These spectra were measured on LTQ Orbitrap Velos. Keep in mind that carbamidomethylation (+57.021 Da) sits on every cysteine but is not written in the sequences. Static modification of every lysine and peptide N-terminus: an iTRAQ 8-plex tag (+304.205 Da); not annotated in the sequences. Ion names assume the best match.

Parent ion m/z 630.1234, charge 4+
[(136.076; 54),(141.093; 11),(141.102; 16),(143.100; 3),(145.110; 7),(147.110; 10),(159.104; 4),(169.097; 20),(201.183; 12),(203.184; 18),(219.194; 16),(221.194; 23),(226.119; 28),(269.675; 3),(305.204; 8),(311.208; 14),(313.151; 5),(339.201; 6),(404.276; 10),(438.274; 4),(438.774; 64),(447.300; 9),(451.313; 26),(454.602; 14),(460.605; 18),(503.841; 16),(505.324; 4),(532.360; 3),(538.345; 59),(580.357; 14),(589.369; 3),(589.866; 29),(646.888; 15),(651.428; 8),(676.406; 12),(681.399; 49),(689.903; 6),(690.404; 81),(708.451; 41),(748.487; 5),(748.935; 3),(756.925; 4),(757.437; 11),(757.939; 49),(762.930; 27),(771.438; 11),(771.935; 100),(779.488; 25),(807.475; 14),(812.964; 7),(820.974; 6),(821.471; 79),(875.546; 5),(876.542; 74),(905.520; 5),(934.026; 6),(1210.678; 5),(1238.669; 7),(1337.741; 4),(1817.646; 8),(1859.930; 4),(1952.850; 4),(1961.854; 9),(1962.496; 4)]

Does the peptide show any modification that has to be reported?
None.

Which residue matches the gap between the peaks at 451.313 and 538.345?
For a gap of 87.032, the match is serine (S), with residue mass 87.032.

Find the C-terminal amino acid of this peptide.
Residue: lysine (K).

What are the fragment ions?
451.31: y1 | 538.35: y2 | 269.68: y2++ | 651.43: y3 | 708.45: y4 | 779.49: y5 | 876.54: y6 | 438.77: y6++ | 404.28: b1 | 447.30: b3++ | 503.84: b4++ | 532.36: b5++ | 589.87: b6++ | 646.89: b7++ | 690.40: b8++ | 771.94: b9++ | 821.47: b10++ | 905.52: b12++ | 934.03: b13++ | 681.40: b8-H2O++ | 762.93: b9-H2O++ | 141.10: int. PA-CO | 169.10: int. PA | 226.12: int. PAG | 339.20: int. PAGL | 136.08: Y immonium

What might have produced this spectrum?
VGKLGDNSYVPAGLSK
Conf.: firm, 99%

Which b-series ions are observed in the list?
b1, b3, b4, b5, b6, b7, b8, b9, b10, b12 and b13.

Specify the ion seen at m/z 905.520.
You are looking at b12++ at m/z 905.520, which corresponds to the first 12 residues (VGKLGDNSYVPA), charge 2+.

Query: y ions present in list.
y1, y2, y3, y4, y5 and y6.